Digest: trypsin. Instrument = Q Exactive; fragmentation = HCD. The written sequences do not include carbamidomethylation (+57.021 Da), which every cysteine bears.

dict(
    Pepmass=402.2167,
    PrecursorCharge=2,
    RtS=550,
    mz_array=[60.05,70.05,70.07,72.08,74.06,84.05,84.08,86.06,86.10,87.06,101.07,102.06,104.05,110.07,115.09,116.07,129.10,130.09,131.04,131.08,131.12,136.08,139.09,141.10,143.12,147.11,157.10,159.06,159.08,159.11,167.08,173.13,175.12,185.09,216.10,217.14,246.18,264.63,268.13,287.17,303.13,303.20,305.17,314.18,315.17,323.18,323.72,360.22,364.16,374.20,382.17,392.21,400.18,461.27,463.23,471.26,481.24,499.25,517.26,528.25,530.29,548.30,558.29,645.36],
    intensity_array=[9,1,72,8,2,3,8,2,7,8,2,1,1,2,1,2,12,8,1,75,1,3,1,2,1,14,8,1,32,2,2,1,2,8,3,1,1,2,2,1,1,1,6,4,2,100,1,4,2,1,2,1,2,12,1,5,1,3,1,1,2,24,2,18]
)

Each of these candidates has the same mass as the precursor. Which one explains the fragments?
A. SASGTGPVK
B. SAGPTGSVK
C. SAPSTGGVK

C, which is SAPSTGGVK. Matched b and y ion counts: 6 for A, 6 for B and 9 for C.

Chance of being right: 0.99
Explained peaks:
y1 +K 147.11
y2 +V 246.18
y3 +G 303.20
y4 +G 360.22
y5 +T 461.27
y6 +S 548.30
y7 +P 645.36
y7^2+ 323.18
b2 +SA 159.08
y1-18 129.10
y1-17 130.09
y6-18 530.29
y7-18^2+ 314.18
a1 60.05
a2 131.08
int. GV 157.10
int. PS-18 167.08
int. PS 185.09
int. TGG 216.10
int. STGG 303.13
int. TGGV 315.17
int. PSTGG 400.18
int. PSTGGV 499.25
imm P 70.07
imm V 72.08
imm T 74.06
imm K-17 84.08